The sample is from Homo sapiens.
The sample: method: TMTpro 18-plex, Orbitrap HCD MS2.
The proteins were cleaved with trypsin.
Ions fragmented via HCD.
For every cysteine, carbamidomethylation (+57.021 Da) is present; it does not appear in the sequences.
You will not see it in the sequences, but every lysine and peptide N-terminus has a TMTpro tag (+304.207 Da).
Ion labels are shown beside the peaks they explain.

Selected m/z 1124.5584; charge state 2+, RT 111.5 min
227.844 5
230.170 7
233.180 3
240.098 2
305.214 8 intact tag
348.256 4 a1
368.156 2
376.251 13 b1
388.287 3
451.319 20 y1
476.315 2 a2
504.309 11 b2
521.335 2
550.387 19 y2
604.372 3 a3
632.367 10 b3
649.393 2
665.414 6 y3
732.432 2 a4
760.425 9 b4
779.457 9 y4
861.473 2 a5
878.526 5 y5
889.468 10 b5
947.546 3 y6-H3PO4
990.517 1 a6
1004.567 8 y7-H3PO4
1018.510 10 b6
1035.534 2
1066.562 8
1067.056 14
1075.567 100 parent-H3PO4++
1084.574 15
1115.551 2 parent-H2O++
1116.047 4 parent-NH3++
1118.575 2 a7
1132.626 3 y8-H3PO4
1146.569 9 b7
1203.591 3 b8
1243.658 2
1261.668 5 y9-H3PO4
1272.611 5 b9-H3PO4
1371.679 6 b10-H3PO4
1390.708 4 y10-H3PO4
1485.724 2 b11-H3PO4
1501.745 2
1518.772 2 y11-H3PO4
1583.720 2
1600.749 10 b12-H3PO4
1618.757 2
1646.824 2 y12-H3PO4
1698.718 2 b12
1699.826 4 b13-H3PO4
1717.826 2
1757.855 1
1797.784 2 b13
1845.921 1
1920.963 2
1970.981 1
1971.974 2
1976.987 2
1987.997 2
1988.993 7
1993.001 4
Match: AQQQEEQGS(ph)VNDVK
Conf.: 99%
Alternative assignments: none found
Calculated mass: 2247.1030 Da | Precursor mass error: -0.3 ppm | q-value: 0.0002 | Species: Homo sapiens